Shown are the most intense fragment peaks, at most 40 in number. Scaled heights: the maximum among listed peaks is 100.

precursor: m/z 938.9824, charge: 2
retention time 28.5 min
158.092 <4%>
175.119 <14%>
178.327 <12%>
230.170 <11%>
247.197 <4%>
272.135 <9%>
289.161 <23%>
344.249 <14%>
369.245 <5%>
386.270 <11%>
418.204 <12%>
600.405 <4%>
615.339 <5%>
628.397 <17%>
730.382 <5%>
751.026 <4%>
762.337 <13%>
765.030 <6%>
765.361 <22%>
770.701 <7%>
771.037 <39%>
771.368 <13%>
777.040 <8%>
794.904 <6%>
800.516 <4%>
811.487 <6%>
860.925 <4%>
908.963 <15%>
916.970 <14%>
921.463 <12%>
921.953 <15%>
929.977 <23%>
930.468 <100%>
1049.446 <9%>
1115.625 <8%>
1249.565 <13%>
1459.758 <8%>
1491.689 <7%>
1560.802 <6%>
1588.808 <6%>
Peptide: [TMT6plex]-RLQ[Deamidated]SIGTENTEENR [very high]
Mods: a TMT 6/10/11-plex tag on the N-terminus and deamidation on Q3 | Elemental formula: C73[13C]4H130N23[15N]O30 | Theoretical neutral mass: 1875.9489 Da | Matched intensity: 62% | Backbone bonds with an ion: 8 of 13
Peak annotations:
y_1-NH3: 158.092
y_1: 175.119
intact tag: 230.170
y_2-NH3: 272.135
y_2: 289.161
b_1: 386.270
y_3: 418.204
a_3: 600.405
b_9 2+: 615.339
b_3: 628.397
b_11 2+: 730.382
y_6: 762.337
b_12 2+: 794.904
b_5-NH3: 811.487
parent-H2O 2+: 929.977
parent-NH3 2+: 930.468
y_9: 1049.446
b_8: 1115.625
y_11: 1249.565
b_11: 1459.758
y_13: 1491.689
a_12: 1560.802
b_12: 1588.808

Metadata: The sample was sourced from Mus musculus. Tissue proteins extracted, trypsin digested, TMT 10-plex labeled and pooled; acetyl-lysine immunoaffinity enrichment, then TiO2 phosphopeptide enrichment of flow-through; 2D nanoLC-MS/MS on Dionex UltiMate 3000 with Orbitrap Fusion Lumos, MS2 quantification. Sample details: strain: C57BL/6J; material: quadriceps muscle; extract: TiO2 phosphopeptide enrichment (acetyl-lysine flow-through); sex: male; mixed groups: young, aged, aged + Corylin, pooled reference. The digesting enzyme was trypsin. Run on Orbitrap Fusion Lumos.